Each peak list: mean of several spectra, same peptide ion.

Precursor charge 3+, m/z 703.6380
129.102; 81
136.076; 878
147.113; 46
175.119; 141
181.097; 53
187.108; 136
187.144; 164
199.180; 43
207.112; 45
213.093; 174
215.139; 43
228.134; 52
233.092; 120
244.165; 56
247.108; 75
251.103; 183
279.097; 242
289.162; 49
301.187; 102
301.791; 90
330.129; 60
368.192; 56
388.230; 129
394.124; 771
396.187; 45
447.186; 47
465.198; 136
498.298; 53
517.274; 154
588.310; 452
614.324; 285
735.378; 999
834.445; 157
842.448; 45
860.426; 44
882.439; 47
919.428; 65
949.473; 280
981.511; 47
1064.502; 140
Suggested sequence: T(ph)M(ox)QEAPKYDDVFAEVNR
Probability correct: 70%
Not ruled out: TM(ox)QEAPKY(ph)DDVFAEVNR (prob. 30%)
The fragments leave the site open.
Peak annotations (best match): 175.119 y1, 289.162 y2, 388.230 y3, 517.274 y4, 588.310 y5, 735.378 y6, 368.192 y6++, 834.445 y7, 949.473 y8, 1064.502 y9, 251.103 internal YD-CO, 279.097 internal YD, 330.129 internal DDV, 394.124 internal YDD, 136.076 Imm-Y

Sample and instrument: The specimen is from Escherichia coli. Fragmentation = HCD.